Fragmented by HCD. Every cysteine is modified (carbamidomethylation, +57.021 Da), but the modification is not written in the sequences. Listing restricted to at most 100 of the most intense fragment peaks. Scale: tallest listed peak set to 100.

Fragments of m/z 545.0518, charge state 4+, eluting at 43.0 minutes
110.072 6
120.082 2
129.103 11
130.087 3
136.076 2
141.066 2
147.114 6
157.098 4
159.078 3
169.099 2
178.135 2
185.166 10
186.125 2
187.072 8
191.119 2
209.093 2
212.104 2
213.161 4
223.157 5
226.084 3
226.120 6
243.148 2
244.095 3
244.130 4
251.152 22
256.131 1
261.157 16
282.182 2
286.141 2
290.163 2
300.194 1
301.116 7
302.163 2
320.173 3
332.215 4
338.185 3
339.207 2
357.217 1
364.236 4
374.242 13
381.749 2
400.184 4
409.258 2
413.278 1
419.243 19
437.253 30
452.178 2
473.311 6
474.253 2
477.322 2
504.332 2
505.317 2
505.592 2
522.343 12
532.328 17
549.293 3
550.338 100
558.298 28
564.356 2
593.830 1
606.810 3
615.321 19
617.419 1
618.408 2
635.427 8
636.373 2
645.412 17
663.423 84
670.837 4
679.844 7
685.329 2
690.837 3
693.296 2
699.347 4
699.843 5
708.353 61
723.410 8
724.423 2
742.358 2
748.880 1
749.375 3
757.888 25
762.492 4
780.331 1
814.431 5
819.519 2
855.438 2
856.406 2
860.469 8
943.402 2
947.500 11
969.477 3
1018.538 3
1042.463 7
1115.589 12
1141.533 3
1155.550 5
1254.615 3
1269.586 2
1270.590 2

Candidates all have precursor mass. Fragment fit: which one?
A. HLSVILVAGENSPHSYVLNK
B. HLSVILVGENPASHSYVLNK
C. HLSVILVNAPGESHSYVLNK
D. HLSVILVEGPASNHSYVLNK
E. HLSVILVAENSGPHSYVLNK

Select B (HLSVILVGENPASHSYVLNK).

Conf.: 99%
Fragment matches: b5 = 550.338; b6 = 663.423; y13++ = 708.353; b4 = 437.253; y10++ = 558.298; y14++ = 757.888; b2 = 251.152; y11++ = 615.321; b4-H2O = 419.243; b5-H2O = 532.328; b6-H2O = 645.412; y2 = 261.157; y3 = 374.242; y10 = 1115.589; a5 = 522.343; y1-H2O = 129.103; y8 = 947.500; VI-CO internal = 185.166; a6 = 635.427; y6 = 723.410; GE internal = 187.072; y7 = 860.469; y12++ = 679.844; GEN internal = 301.116; H immonium = 110.072; y4 = 473.311; y1 = 147.114; y15++ = 814.431; a2 = 223.157; y13-NH3++ = 699.843; y2-NH3 = 244.130; b6++ = 332.215; b7 = 762.492; VG internal = 157.098; VI internal = 213.161; y13-H2O++ = 699.347; VGEN internal = 400.184; y12-H2O++ = 670.837; b3 = 338.185; y1-NH3 = 130.087; y11-NH3++ = 606.810; y14-NH3++ = 749.375; b3-H2O = 320.173; AS internal = 159.078; y10-H2O++ = 549.293; EN internal = 244.095; y9 = 1018.538; EN-H2O internal = 226.084; y14+++ = 505.592; y5 = 636.373; a4 = 409.258; b8 = 819.519; PA internal = 169.099; AS-H2O internal = 141.066; VGE internal = 286.141; Y immonium = 136.076; NP internal = 212.104; y2-H2O = 243.148; y8++ = 474.253; b7++ = 381.749; LSV-H2O internal = 282.182; LSVI internal = 413.278; y14-H2O++ = 748.880; y3-NH3 = 357.217; LSV internal = 300.194; PAS internal = 256.131